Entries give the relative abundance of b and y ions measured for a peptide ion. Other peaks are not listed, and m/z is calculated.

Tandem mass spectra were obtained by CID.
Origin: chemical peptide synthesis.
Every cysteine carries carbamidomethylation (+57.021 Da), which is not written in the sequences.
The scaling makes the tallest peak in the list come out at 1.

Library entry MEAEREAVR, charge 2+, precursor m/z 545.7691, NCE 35
mz[175.119] = 0.15 (y1+); mz[261.090] = 0.07 (b2+); mz[274.187] = 0.03 (y2+); mz[309.139] = 0.01 (b5++); mz[315.688] = 0.25 (y5++); mz[332.127] = 0.04 (b3+); mz[345.224] = 0.13 (y3+); mz[373.661] = 0.01 (b6++); mz[380.209] = 0.01 (y6++); mz[409.179] = 0.01 (b7++);
mz[415.728] = 1.00 (y7++); mz[461.170] = 0.02 (b4+); mz[474.267] = 0.11 (y4+); mz[480.249] = 0.03 (y8++); mz[617.271] = 0.06 (b5+); mz[630.368] = 0.02 (y5+); mz[746.314] = 0.11 (b6+); mz[759.411] = 0.01 (y6+); mz[817.351] = 0.09 (b7+); mz[830.448] = 0.01 (y7+);
mz[916.419] = 0.37 (b8+); mz[959.490] = 0.01 (y8+)

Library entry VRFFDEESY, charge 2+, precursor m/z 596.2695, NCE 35
mz[182.081] = 0.27 (y1+); mz[256.177] = 0.11 (b2+); mz[269.113] = 0.52 (y2+); mz[333.174] = 0.01 (b5++); mz[398.156] = 0.09 (y3+); mz[403.245] = 0.03 (b3+); mz[462.217] = 0.07 (b7++); mz[505.733] = 0.59 (b8++); mz[527.198] = 0.07 (y4+); mz[546.735] = 0.03 (y8++);
mz[550.314] = 0.25 (b4+); mz[642.225] = 0.07 (y5+); mz[665.341] = 0.20 (b5+); mz[789.294] = 0.03 (y6+); mz[794.383] = 0.30 (b6+); mz[923.426] = 1.00 (b7+); mz[936.362] = 0.17 (y7+); mz[1010.458] = 0.86 (b8+); mz[1092.463] = 0.01 (y8+)

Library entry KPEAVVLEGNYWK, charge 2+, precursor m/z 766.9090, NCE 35
mz[226.155] = 0.11 (b2+); mz[312.689] = 0.01 (b6++); mz[333.192] = 0.15 (y2+); mz[355.198] = 0.04 (b3+); mz[369.231] = 0.06 (b7++); mz[426.235] = 0.09 (b4+); mz[455.227] = 0.01 (y7++); mz[462.263] = 0.02 (b9++); mz[496.255] = 0.16 (y3+); mz[504.761] = 0.01 (y8++);
mz[519.285] = 0.01 (b10++); mz[525.303] = 0.33 (b5+); mz[554.295] = 0.01 (y9++); mz[600.817] = 0.08 (b11++); mz[610.298] = 0.07 (y4+); mz[624.372] = 0.39 (b6+); mz[654.335] = 0.04 (y11++); mz[667.320] = 0.69 (y5+); mz[693.856] = 0.10 (b12++); mz[702.862] = 0.46 (y12++);
mz[737.456] = 0.34 (b7+); mz[796.362] = 0.37 (y6+); mz[866.498] = 0.40 (b8+); mz[909.446] = 0.74 (y7+); mz[923.520] = 0.07 (b9+); mz[1008.515] = 1.00 (y8+); mz[1037.563] = 0.16 (b10+); mz[1107.583] = 0.42 (y9+); mz[1178.620] = 0.44 (y10+); mz[1200.626] = 0.49 (b11+);
mz[1307.663] = 0.63 (y11+); mz[1386.705] = 0.26 (b12+); mz[1404.716] = 0.65 (y12+)

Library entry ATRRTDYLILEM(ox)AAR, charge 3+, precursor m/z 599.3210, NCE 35
mz[173.092] = 0.01 (b2+); mz[175.119] = 0.01 (y1+); mz[232.618] = 0.01 (y4++); mz[243.151] = 0.02 (b4++); mz[246.156] = 0.01 (y2+); mz[293.675] = 0.02 (b5++); mz[317.193] = 0.01 (y3+); mz[329.193] = 0.06 (b3+); mz[351.188] = 1.00 (b6++); mz[353.681] = 0.01 (y6++);
mz[410.223] = 0.01 (y7++); mz[432.720] = 0.07 (b7++); mz[464.229] = 0.05 (y4+); mz[466.765] = 0.02 (y8++); mz[485.294] = 0.01 (b4+); mz[489.262] = 0.09 (b8++); mz[545.804] = 0.14 (b9++); mz[548.297] = 0.01 (y9++); mz[586.342] = 0.01 (b5+); mz[593.271] = 0.08 (y5+);
mz[602.346] = 0.03 (b10++); mz[656.334] = 0.01 (y11++); mz[666.867] = 0.11 (b11++); mz[701.369] = 0.03 (b6+); mz[706.355] = 0.10 (y6+); mz[734.385] = 0.01 (y12++); mz[740.385] = 0.04 (b12++); mz[775.903] = 0.06 (b13++); mz[811.422] = 0.10 (b14++); mz[812.435] = 0.02 (y13++);
mz[819.439] = 0.05 (y7+); mz[864.432] = 0.01 (b7+); mz[932.523] = 0.03 (y8+); mz[977.516] = 0.01 (b8+); mz[1090.600] = 0.01 (b9+); mz[1095.587] = 0.23 (y9+); mz[1210.614] = 0.01 (y10+); mz[1311.661] = 0.01 (y11+); mz[1332.727] = 0.01 (b11+)

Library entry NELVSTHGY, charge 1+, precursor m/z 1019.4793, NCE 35
mz[357.177] = 0.22 (b3+); mz[376.162] = 0.69 (y3+); mz[456.245] = 0.19 (b4+); mz[477.209] = 0.26 (y4+); mz[543.277] = 0.04 (b5+); mz[564.241] = 1.00 (y5+); mz[644.325] = 0.07 (b6+); mz[663.310] = 0.45 (y6+); mz[776.394] = 0.70 (y7+); mz[781.384] = 1.00 (b7+);
mz[838.405] = 0.92 (b8+); mz[905.436] = 0.11 (y8+)

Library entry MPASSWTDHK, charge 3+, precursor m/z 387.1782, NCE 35
mz[142.589] = 0.01 (y2++); mz[147.113] = 0.01 (y1+); mz[200.103] = 0.01 (y3++); mz[229.101] = 0.01 (b2+); mz[250.627] = 0.01 (y4++); mz[284.172] = 0.03 (y2+); mz[300.138] = 0.01 (b3+); mz[343.666] = 0.07 (y5++); mz[387.170] = 0.01 (b4+); mz[387.182] = 0.01 (y6++);
mz[399.199] = 0.01 (y3+); mz[430.698] = 0.01 (y7++); mz[466.217] = 0.04 (y8++); mz[474.202] = 0.01 (b5+); mz[500.246] = 0.02 (y4+); mz[507.211] = 0.02 (b9++); mz[514.743] = 1.00 (y9++); mz[660.281] = 0.01 (b6+); mz[686.326] = 0.01 (y5+); mz[773.358] = 0.01 (y6+);
mz[860.390] = 0.01 (y7+); mz[876.356] = 0.01 (b8+); mz[931.427] = 0.01 (y8+)

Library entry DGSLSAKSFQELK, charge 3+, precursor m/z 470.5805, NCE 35
mz[147.113] = 0.03 (y1+); mz[173.056] = 0.06 (b2+); mz[195.123] = 0.01 (y3++); mz[259.153] = 0.02 (y4++); mz[260.088] = 0.20 (b3+); mz[260.197] = 0.20 (y2+); mz[330.172] = 0.02 (b7++); mz[332.687] = 0.02 (y5++); mz[373.172] = 0.05 (b4+); mz[376.203] = 0.06 (y6++);
mz[389.239] = 0.05 (y3+); mz[440.250] = 0.15 (y7++); mz[447.222] = 0.05 (b9++); mz[460.204] = 0.05 (b5+); mz[475.769] = 0.07 (y8++); mz[511.251] = 0.06 (b10++); mz[517.298] = 0.10 (y4+); mz[519.285] = 1.00 (y9++); mz[531.241] = 0.03 (b6+); mz[575.772] = 0.61 (b11++);
mz[575.827] = 0.61 (y10++); mz[619.343] = 0.67 (y11++); mz[632.314] = 0.06 (b12++); mz[647.854] = 0.29 (y12++); mz[659.336] = 0.02 (b7+); mz[664.366] = 0.04 (y5+); mz[746.368] = 0.01 (b8+); mz[751.398] = 0.09 (y6+); mz[879.493] = 0.01 (y7+); mz[893.436] = 0.01 (b9+);
mz[950.531] = 0.01 (y8+); mz[1021.495] = 0.01 (b10+); mz[1037.563] = 0.01 (y9+); mz[1150.537] = 0.01 (b11+); mz[1150.647] = 0.01 (y10+)

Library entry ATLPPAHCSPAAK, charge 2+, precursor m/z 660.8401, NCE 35
mz[218.150] = 0.01 (y2+); mz[286.176] = 0.01 (b3+); mz[289.187] = 0.01 (y3+); mz[317.155] = 0.01 (y6++); mz[344.692] = 0.02 (b7++); mz[383.229] = 0.01 (b4+); mz[386.240] = 0.02 (y4+); mz[421.203] = 0.01 (y8++); mz[468.224] = 0.01 (b9++); mz[469.729] = 0.03 (y9++);
mz[473.272] = 0.02 (y5+); mz[480.282] = 0.01 (b5+); mz[518.256] = 1.00 (y10++); mz[551.319] = 0.03 (b6+); mz[552.269] = 0.02 (b11++); mz[574.798] = 0.12 (y11++); mz[625.322] = 0.04 (y12++); mz[633.302] = 0.14 (y6+); mz[688.378] = 0.03 (b7+); mz[770.361] = 0.02 (y7+);
mz[841.398] = 0.01 (y8+); mz[848.408] = 0.01 (b8+); mz[935.440] = 0.02 (b9+); mz[938.451] = 0.06 (y9+); mz[1032.493] = 0.01 (b10+); mz[1035.504] = 0.16 (y10+); mz[1103.530] = 0.01 (b11+); mz[1148.588] = 0.01 (y11+); mz[1174.567] = 0.03 (b12+)

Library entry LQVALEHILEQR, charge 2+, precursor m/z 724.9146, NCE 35
mz[242.150] = 0.22 (b2+); mz[303.178] = 0.34 (y2+); mz[341.218] = 0.12 (b3+); mz[396.224] = 0.02 (b7++); mz[398.227] = 0.05 (y6++); mz[412.255] = 0.10 (b4+); mz[432.220] = 0.22 (y3+); mz[462.749] = 0.02 (y7++); mz[509.308] = 0.01 (b9++); mz[519.291] = 0.07 (y8++);
mz[525.340] = 0.10 (b5+); mz[545.304] = 0.55 (y4+); mz[554.809] = 0.30 (y9++); mz[604.343] = 0.93 (y10++); mz[654.382] = 0.14 (b6+); mz[658.388] = 0.43 (y5+); mz[668.373] = 0.16 (y11++); mz[791.441] = 0.26 (b7+); mz[795.447] = 1.00 (y6+); mz[904.525] = 0.40 (b8+);
mz[924.490] = 0.98 (y7+); mz[1017.609] = 0.33 (b9+); mz[1037.574] = 0.59 (y8+); mz[1108.611] = 0.75 (y9+); mz[1146.652] = 0.44 (b10+); mz[1207.679] = 0.56 (y10+); mz[1274.710] = 0.12 (b11+); mz[1335.738] = 0.01 (y11+)

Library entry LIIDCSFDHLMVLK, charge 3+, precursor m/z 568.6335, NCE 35
mz[180.136] = 0.01 (y3++); mz[227.175] = 0.92 (b2+); mz[260.197] = 0.02 (y2+); mz[302.199] = 0.01 (y5++); mz[340.259] = 0.07 (b3+); mz[359.265] = 0.02 (y3+); mz[370.728] = 0.03 (y6++); mz[428.241] = 0.01 (y7++); mz[455.286] = 0.11 (b4+); mz[490.306] = 0.02 (y4+);
mz[501.776] = 0.02 (y8++); mz[545.292] = 0.06 (y9++); mz[551.255] = 0.12 (b9++); mz[603.390] = 0.02 (y5+); mz[607.797] = 0.01 (b10++); mz[615.317] = 0.01 (b5+); mz[625.307] = 0.54 (y10++); mz[673.318] = 0.02 (b11++); mz[682.820] = 1.00 (y11++); mz[702.349] = 0.01 (b6+);
mz[722.852] = 0.05 (b12++); mz[779.394] = 0.08 (b13++); mz[795.905] = 0.62 (y13++); mz[849.417] = 0.01 (b7+); mz[855.476] = 0.02 (y7+); mz[964.444] = 0.01 (b8+); mz[1002.544] = 0.01 (y8+); mz[1089.576] = 0.01 (y9+); mz[1101.503] = 0.01 (b9+); mz[1214.587] = 0.01 (b10+);
mz[1249.607] = 0.01 (y10+); mz[1345.628] = 0.01 (b11+); mz[1364.634] = 0.01 (y11+); mz[1444.696] = 0.01 (b12+)

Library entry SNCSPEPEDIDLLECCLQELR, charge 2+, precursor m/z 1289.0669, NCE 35
mz[362.113] = 0.01 (b3+); mz[417.246] = 0.05 (y3+); mz[449.145] = 0.03 (b4+); mz[545.304] = 0.09 (y4+); mz[546.198] = 0.04 (b5+); mz[658.388] = 0.10 (y5+); mz[675.240] = 0.15 (b6+); mz[724.847] = 0.01 (y11++); mz[772.293] = 0.02 (b7+); mz[781.389] = 0.01 (y12++);
mz[818.419] = 0.20 (y6+); mz[901.336] = 0.09 (b8+); mz[903.424] = 0.01 (y14++); mz[951.950] = 0.20 (y15++); mz[978.450] = 0.59 (y7+); mz[1016.363] = 0.12 (b9+); mz[1016.472] = 0.12 (y16++); mz[1064.998] = 0.97 (y17++); mz[1107.492] = 1.00 (y8+); mz[1108.514] = 0.97 (y18++);
mz[1129.447] = 0.17 (b10+); mz[1188.529] = 0.25 (y19++); mz[1220.576] = 0.64 (y9+); mz[1244.474] = 0.22 (b11+); mz[1245.551] = 0.18 (y20++); mz[1333.660] = 0.42 (y10+); mz[1357.558] = 0.16 (b12+); mz[1448.687] = 0.65 (y11+); mz[1470.642] = 0.21 (b13+); mz[1561.771] = 0.30 (y12+);
mz[1599.684] = 0.19 (b14+); mz[1676.798] = 0.27 (y13+); mz[1759.715] = 0.03 (b15+); mz[1805.841] = 0.02 (y14+); mz[1902.894] = 0.85 (y15+); mz[1919.746] = 0.03 (b16+)

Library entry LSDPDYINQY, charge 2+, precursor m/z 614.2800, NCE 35
mz[182.081] = 0.14 (y1+); mz[201.123] = 0.05 (b2+); mz[310.140] = 0.11 (y2+); mz[316.150] = 0.14 (b3+); mz[413.203] = 0.02 (b4+); mz[424.183] = 0.77 (y3+); mz[528.230] = 0.19 (b5+); mz[537.267] = 0.53 (y4+); mz[691.293] = 0.63 (b6+); mz[700.330] = 0.16 (y5+);
mz[804.377] = 1.00 (b7+); mz[815.357] = 0.02 (y6+); mz[912.410] = 0.09 (y7+); mz[918.420] = 0.19 (b8+); mz[1027.437] = 0.04 (y8+); mz[1046.479] = 0.48 (b9+); mz[1114.469] = 0.03 (y9+)

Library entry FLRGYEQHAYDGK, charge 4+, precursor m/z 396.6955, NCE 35
mz[147.113] = 0.01 (y1+); mz[160.084] = 0.01 (y3++); mz[204.134] = 0.24 (y2+); mz[209.134] = 0.01 (b3++); mz[237.645] = 0.01 (b4++); mz[261.160] = 0.02 (b2+); mz[273.465] = 0.01 (y7+++); mz[277.134] = 0.02 (y5++); mz[316.479] = 0.01 (y8+++); mz[319.161] = 0.03 (y3+);
mz[319.176] = 0.03 (b5++); mz[344.507] = 0.08 (b8+++); mz[345.664] = 0.02 (y6++); mz[368.186] = 0.08 (b9+++); mz[370.833] = 0.02 (y9+++); mz[383.698] = 0.04 (b6++); mz[409.693] = 0.02 (y7++); mz[417.261] = 0.01 (b3+); mz[422.540] = 0.02 (b10+++); mz[441.874] = 0.52 (y11+++);
mz[447.727] = 0.01 (b7++); mz[460.883] = 0.72 (b11+++); mz[474.215] = 0.10 (y8++); mz[474.282] = 0.10 (b4+); mz[479.569] = 1.00 (y12+++); mz[479.890] = 1.00 (b12+++); mz[482.225] = 0.07 (y4+); mz[516.257] = 0.09 (b8++); mz[551.775] = 0.06 (b9++); mz[553.262] = 0.07 (y5+);
mz[555.746] = 0.01 (y9++); mz[584.257] = 0.01 (y10++); mz[633.307] = 0.07 (b10++); mz[637.346] = 0.01 (b5+); mz[662.307] = 0.01 (y11++); mz[690.321] = 0.02 (y6+); mz[690.820] = 0.02 (b11++); mz[718.849] = 0.01 (y12++); mz[719.331] = 0.01 (b12++); mz[766.388] = 0.01 (b6+);
mz[894.447] = 0.01 (b7+)

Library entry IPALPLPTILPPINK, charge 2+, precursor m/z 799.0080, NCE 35
mz[261.156] = 0.01 (y2+); mz[282.181] = 0.13 (b3+); mz[374.240] = 0.01 (y3+); mz[395.265] = 0.11 (b4+); mz[397.760] = 0.01 (y7++); mz[448.284] = 0.01 (y8++); mz[471.293] = 0.02 (y4+); mz[492.318] = 0.04 (b5+); mz[496.811] = 0.04 (y9++); mz[553.353] = 0.01 (y10++);
mz[568.345] = 0.33 (y5+); mz[601.879] = 0.03 (y11++); mz[605.402] = 0.09 (b6+); mz[658.421] = 0.07 (y12++); mz[681.429] = 0.05 (y6+); mz[693.940] = 0.01 (y13++); mz[702.455] = 0.01 (b7+); mz[742.466] = 0.15 (y14++); mz[803.503] = 0.01 (b8+); mz[895.561] = 0.01 (y8+);
mz[916.587] = 0.07 (b9+); mz[992.614] = 0.27 (y9+); mz[1029.671] = 0.21 (b10+); mz[1105.698] = 0.03 (y10+); mz[1126.723] = 0.01 (b11+); mz[1202.751] = 1.00 (y11+); mz[1223.776] = 0.01 (b12+); mz[1315.835] = 0.03 (y12+); mz[1336.860] = 0.03 (b13+); mz[1386.872] = 0.04 (y13+);
mz[1450.903] = 0.02 (b14+); mz[1483.925] = 0.01 (y14+)